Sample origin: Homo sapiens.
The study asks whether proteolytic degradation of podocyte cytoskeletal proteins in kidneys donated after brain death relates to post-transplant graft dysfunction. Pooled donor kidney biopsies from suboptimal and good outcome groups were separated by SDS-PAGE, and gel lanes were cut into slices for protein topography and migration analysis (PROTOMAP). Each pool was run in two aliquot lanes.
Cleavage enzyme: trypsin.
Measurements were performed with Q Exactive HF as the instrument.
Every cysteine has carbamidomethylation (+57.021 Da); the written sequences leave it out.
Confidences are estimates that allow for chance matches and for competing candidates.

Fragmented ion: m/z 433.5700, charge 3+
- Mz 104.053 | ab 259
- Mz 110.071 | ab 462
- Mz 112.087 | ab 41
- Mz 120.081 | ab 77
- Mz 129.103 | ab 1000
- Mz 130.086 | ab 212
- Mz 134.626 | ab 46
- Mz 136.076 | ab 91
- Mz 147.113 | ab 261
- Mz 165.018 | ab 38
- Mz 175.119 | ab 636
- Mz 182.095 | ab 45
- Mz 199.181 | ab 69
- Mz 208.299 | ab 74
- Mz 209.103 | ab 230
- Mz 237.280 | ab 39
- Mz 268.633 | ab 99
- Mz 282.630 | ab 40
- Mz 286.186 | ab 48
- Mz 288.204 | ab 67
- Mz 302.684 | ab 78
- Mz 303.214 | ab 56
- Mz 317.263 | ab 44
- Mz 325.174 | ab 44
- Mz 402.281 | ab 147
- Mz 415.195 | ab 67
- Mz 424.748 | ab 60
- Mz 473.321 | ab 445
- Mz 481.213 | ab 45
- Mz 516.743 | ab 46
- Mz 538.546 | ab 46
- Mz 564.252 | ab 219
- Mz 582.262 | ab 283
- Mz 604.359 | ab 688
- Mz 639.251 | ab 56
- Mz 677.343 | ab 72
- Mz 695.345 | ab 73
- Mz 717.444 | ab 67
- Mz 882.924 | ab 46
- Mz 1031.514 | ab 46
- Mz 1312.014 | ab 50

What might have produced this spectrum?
{"HAQSGTIMAVKR": 0.99}

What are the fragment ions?
104.053: imm. M
110.071: imm. H
112.087: imm. R-NH3
175.119: y1
209.103: b2
282.630: b6-H2O++
286.186: y2-NH3
302.684: y5++
303.214: y2
402.281: y3
473.321: y4
481.213: b5
564.252: b6-H2O
582.262: b6
604.359: y5
677.343: b7-H2O
695.345: b7
717.444: y6

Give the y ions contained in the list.
y1, y2, y3, y4, y5 and y6.

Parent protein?
Dual specificity mitogen-activated protein kinase kinase 3 (MAP2K3, P46734), residues 83 to 94.

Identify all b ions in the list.
b2, b5, b6 and b7.